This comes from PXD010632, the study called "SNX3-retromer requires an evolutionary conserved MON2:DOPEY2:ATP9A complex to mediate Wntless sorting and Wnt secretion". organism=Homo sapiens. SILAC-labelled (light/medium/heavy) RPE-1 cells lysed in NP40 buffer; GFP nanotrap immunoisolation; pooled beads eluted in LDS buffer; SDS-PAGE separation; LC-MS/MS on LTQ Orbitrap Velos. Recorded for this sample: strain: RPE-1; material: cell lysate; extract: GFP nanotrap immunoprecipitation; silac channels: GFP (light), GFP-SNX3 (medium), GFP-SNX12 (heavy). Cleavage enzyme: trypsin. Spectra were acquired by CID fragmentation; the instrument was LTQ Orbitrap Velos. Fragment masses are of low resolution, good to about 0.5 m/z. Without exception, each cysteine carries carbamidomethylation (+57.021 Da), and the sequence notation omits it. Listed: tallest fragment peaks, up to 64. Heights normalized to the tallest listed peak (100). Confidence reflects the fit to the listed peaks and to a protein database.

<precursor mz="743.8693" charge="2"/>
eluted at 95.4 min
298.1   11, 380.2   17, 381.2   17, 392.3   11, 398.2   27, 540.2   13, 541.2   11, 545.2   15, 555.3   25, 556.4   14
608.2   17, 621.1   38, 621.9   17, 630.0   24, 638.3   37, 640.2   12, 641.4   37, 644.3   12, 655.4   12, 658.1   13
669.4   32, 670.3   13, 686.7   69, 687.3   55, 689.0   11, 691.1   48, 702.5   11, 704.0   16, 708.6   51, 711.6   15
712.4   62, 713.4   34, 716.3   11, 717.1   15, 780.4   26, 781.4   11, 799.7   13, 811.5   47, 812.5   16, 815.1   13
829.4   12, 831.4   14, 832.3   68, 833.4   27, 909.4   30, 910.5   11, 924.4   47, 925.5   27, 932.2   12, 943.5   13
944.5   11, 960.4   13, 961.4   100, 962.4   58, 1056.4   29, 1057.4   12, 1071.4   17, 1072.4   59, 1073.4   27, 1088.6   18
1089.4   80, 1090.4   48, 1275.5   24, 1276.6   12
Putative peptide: NPWQEYNYLQK[Label:2H(4)] 99%
Monoisotopic mass: 1485.7190 Da
Error: +3.4 ppm
Share of listed intensity explained: 42%
Bonds covered: 8 of 10
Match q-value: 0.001
Protein match: Conserved oligomeric Golgi complex subunit 7 (COG7, P83436)
Measured neutral mass: 1485.724 Da
Matched peaks: b3-H2O at 380.2; y3 at 392.3; b3 at 398.2; y8++ at 545.2; y4 at 555.3; y9++ at 638.3; b5 at 655.4; y5 at 669.4; y5 13C at 670.3; y10++ at 686.7; y6 at 832.3; y6 13C at 833.4; b7 at 932.2; y7-H2O at 943.5; y7 at 961.4; y7 13C at 962.4; y8-H2O at 1071.4; y8 at 1089.4; y8 13C at 1090.4; y9 at 1275.5; y9 13C at 1276.6